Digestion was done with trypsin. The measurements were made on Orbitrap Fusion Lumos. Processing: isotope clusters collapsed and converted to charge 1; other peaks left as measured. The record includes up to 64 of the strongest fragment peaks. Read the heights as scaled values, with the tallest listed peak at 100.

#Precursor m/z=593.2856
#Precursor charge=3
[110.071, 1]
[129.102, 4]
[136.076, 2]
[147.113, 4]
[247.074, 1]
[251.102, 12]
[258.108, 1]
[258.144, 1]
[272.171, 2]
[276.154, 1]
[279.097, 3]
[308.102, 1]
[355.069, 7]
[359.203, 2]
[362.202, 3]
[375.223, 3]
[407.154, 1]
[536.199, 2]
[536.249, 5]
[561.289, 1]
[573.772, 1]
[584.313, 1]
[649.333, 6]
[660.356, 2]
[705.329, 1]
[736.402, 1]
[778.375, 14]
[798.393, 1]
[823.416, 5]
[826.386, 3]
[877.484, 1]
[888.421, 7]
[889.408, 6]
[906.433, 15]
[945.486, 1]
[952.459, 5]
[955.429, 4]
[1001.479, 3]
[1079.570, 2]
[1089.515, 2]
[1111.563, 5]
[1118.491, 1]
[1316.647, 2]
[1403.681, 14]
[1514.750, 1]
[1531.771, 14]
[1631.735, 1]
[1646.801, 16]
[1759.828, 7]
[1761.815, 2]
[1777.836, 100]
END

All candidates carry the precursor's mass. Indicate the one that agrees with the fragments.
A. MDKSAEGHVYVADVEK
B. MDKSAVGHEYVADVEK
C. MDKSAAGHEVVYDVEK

Choose B, MDKSAVGHEYVADVEK.

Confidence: almost certain
Explained peaks:
  110.071 H immonium
  129.102 y1-H2O
  136.076 Y immonium
  147.113 y1
  247.074 b2
  258.144 y2-H2O
  276.154 y2
  375.223 y3
  561.289 y5
  573.772 y10++
  660.356 y6
  798.393 a8
  823.416 y7
  826.386 b8
  952.459 y8
  955.429 b9
  1089.515 y9
  1118.491 b10
  1316.647 y12
  1403.681 y13
  1514.750 y14-NH3
  1531.771 y14
  1631.735 b15
  1646.801 y15
  1777.836 p